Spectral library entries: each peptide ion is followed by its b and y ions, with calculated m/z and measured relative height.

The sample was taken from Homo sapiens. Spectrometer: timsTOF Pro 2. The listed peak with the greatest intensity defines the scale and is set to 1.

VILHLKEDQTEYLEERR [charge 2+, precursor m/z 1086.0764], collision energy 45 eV
331.220, 0.392 y2
702.389, 1.000 y5
865.453, 0.255 y6
948.551, 0.471 b8
1177.658, 0.196 b10
1223.601, 0.216 y9

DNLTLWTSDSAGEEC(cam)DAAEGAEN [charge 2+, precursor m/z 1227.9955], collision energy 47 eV
262.103, 0.093 y2
343.161, 0.246 b3
390.162, 0.466 y4
444.209, 1.000 b4
519.205, 0.796 y5
557.293, 0.542 b5
590.242, 0.356 y6
661.279, 0.186 y7
743.372, 0.534 b6
776.306, 0.500 y8
844.420, 0.695 b7
936.336, 0.229 y9
1046.479, 0.085 b9
1065.379, 0.203 y10
1133.511, 0.356 b10
1194.422, 0.237 y11
1204.548, 0.313 b11
1251.443, 0.169 y12
1261.570, 0.407 b12
1322.480, 0.229 y13
1409.512, 0.271 y14
1519.655, 0.110 b14
1524.539, 0.102 y15
1611.571, 0.322 y16
1679.685, 0.212 b15

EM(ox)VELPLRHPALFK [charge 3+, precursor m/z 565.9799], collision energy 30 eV
277.085, 0.633 b2
294.181, 0.642 y2
407.265, 0.771 y3
434.761, 0.578 y7^2
491.303, 0.385 y8^2
539.830, 0.578 y9^2
561.292, 0.449 b9^2
575.355, 0.431 y5
596.372, 1.000 y10^2
645.337, 0.688 b11^2
660.893, 0.284 y11^2
710.427, 0.872 y12^2
712.414, 0.211 y6
868.515, 0.413 y7
1078.652, 0.092 y9
1191.736, 0.220 y10
1320.779, 0.119 y11

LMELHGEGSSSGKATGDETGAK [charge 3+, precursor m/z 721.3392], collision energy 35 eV
374.174, 0.626 b3
376.219, 0.494 y4
425.201, 0.506 y9^2
487.258, 0.253 b4
505.262, 0.325 y5
561.275, 0.120 y12^2
620.289, 1.000 y6
624.317, 0.482 b5
677.310, 0.554 y7
769.850, 0.807 y17^2
778.358, 0.422 y8
810.381, 0.253 b7
838.380, 0.133 y18^2
849.395, 0.868 y9
894.922, 0.349 y19^2
959.443, 0.349 y20^2
1313.615, 0.301 b13